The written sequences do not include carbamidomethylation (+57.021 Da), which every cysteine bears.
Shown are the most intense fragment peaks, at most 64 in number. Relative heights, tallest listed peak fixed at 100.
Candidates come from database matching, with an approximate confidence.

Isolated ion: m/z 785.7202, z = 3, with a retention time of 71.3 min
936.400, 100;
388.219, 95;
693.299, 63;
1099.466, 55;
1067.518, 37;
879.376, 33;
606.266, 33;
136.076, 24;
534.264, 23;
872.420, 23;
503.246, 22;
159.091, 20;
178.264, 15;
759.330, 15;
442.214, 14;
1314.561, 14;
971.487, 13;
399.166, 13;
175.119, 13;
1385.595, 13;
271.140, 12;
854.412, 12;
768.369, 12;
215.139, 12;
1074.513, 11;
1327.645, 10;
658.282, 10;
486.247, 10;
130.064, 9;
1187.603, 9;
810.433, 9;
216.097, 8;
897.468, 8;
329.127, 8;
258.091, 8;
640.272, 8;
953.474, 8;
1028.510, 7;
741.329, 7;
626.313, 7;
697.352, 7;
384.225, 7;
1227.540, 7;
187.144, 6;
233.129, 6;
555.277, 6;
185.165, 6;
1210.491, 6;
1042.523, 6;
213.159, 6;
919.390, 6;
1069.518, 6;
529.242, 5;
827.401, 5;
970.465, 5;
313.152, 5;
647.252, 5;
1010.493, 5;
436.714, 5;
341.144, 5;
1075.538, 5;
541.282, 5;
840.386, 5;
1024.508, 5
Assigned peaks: {"y(5)": 555.277, "y(6)": 626.313, "y(7)": 697.352, "y(8)": 810.433, "y(9)": 970.465, "y(10)": 1067.518, "y(10)^2": 534.264, "y(12)": 1327.645, "b(2)": 213.159, "b(10)": 897.468, "b(11)": 1028.510, "b(11)-H2O": 1010.493, "a(2)": 185.165, "immonium Y": 136.076}
Top candidate: IVTVGSPAGDMPYPCLAAYGTSK [0.90]
PTMs: only the fixed ones; Calculated mass: 2354.1287 Da; Precursor error: +4.3 ppm; Share of listed intensity explained: 17%; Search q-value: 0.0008; From protein: 11-beta-hydroxysteroid dehydrogenase type 2 (Hsd11b2, P51661); Species: Mus musculus; Precursor neutral mass: 2354.139 Da

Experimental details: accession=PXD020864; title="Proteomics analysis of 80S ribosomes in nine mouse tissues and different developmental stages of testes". Sample organism: Mus musculus. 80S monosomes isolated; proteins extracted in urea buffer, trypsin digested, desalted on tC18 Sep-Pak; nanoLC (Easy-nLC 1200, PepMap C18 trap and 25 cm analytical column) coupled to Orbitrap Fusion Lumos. Experimental condition: material: kidney; time: adult; extract: 80S ribosome (monosome) proteins. Protease: trypsin. Spectra were acquired by HCD fragmentation; the instrument was Orbitrap Fusion Lumos.